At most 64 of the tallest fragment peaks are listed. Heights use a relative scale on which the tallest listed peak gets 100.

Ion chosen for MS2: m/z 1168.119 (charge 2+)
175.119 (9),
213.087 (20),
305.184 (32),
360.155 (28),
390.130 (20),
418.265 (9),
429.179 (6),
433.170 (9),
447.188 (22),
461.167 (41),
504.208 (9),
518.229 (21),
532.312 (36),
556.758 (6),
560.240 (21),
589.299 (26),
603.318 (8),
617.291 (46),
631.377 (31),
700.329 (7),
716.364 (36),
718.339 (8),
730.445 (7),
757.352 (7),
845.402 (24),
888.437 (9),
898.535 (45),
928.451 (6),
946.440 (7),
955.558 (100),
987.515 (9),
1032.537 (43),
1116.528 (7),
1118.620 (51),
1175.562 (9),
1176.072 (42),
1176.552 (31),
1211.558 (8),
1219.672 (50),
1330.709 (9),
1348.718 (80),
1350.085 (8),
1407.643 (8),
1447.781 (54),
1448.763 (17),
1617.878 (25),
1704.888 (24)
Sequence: TGIPDFSGLVETYGPAVVNISAK
Certainty: 0.99
Elemental formula: C106H167N25O34
Bonds covered: 13 of 22
Stretches of unproven order: T1-I3, P4-S7, G8-L9, P15-A16, S21-K23
Annotation: {"305.184": "y3+", "418.265": "y4+", "532.312": "y5+", "631.377": "y6+", "730.445": "y7+", "898.535": "y9+", "955.558": "y10+", "1118.620": "y11+", "1219.672": "y12+", "1348.718": "y13+", "1447.781": "y14+", "1617.878": "y16+", "1032.537": "y20++", "718.339": "b7+", "888.437": "b9+", "987.515": "b10+", "1330.709": "y13-H2O+", "700.329": "b7-H2O+", "757.352": "b8-H2O+", "213.087": "int(PD)", "360.155": "int(PDF)", "447.188": "int(PDFS)", "504.208": "int(PDFSG)", "617.291": "int(PDFSGL)"}

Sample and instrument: The sample comes from Burkholderia sp. H5.7(2011). The sample: strain: SRS-46; genome: SAMN08567954; material: cells; treatment: untreated (no uranium); dose: 0 µM uranium; time: 1 day; medium: 4 M medium with 0.04% yeast extract. Proteolysis was carried out with trypsin. Instrument = Q Exactive.